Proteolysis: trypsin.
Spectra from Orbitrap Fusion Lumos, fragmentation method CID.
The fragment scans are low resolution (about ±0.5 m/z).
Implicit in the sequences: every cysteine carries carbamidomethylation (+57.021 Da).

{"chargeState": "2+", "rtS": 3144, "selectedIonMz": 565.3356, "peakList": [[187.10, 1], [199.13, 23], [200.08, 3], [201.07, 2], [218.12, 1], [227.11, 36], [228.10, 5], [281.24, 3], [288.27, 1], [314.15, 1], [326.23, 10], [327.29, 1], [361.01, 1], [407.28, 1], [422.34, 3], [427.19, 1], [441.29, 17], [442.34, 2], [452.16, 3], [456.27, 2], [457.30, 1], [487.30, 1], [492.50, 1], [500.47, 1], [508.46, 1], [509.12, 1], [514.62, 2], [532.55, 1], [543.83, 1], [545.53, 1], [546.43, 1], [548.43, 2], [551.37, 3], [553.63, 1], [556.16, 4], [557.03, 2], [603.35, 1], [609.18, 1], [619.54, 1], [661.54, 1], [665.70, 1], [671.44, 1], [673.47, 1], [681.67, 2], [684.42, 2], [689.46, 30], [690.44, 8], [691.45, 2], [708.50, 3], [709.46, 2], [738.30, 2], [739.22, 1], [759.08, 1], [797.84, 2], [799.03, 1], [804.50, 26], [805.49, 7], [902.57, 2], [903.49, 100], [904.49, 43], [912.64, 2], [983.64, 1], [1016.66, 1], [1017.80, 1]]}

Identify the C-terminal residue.
That is lysine (K).

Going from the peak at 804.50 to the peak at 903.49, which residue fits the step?
Gap of 98.99 observed, consistent with residue mass 99.07 for valine (V).

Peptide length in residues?
A total of 11 residues.

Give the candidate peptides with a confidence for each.
IIVDPGIGFAK, confident

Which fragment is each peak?
y4: 422.34
y7: 689.46
y8: 804.50
y9: 903.49
y9 2+: 452.16
b2: 227.11
b3: 326.23
b4: 441.29
b7: 708.50
a2: 199.13
b4 13C: 442.34
y8 13C: 805.49
y9 13C: 904.49

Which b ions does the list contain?
b2, b3, b4 and b7.

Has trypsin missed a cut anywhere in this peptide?
None.

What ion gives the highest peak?
At m/z 903.49 the ion is y9, which denotes the last 9 residues (VDPGIGFAK), charge 1+.